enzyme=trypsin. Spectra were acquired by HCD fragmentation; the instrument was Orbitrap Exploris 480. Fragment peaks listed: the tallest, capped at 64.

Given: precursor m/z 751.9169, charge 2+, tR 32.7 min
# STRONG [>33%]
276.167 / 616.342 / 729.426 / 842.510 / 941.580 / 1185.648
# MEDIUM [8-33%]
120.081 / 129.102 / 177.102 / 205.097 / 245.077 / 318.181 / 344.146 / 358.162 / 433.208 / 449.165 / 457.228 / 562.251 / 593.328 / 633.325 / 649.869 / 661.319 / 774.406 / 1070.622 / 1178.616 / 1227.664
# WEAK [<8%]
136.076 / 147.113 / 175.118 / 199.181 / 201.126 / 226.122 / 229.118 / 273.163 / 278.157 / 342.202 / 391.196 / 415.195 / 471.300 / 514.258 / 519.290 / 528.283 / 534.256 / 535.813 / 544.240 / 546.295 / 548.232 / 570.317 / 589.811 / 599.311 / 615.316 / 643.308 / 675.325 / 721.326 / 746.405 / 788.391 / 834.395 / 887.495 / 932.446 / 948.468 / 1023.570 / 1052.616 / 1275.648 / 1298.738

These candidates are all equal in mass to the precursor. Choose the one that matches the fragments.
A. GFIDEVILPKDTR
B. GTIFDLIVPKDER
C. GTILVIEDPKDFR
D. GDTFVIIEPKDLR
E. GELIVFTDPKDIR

A, which is GFIDEVILPKDTR. Count of matched b and y ions: 22 for A, 3 for B, 2 for C, 3 for D and 1 for E.

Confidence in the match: 0.99
Fragment matches: 842.510 y7; 616.342 y5; 276.167 y2; 729.426 y6; 1185.648 y10; 941.580 y8; 661.319 b6; 1070.622 y9; 205.097 b2; 562.251 b5; 1227.664 b11; 177.102 a2; 774.406 b7; 649.869 y11++; 433.208 b4; 593.328 y10++; 344.146 int DEV; 358.162 int IDE; 457.228 int IDEV; 633.325 a6; 120.081 F immonium; 318.181 b3; 245.077 int DE; 229.118 int ID; 643.308 b6-H2O; 1298.738 y11; 534.256 a5; 535.813 y9++; 746.405 a7; 887.495 b8; 599.311 y5-NH3; 175.118 y1; 544.240 b5-H2O; 415.195 b4-H2O; 342.202 int EVI; 519.290 y4; 201.126 int ID-CO; 1052.616 y9-H2O; 391.196 y3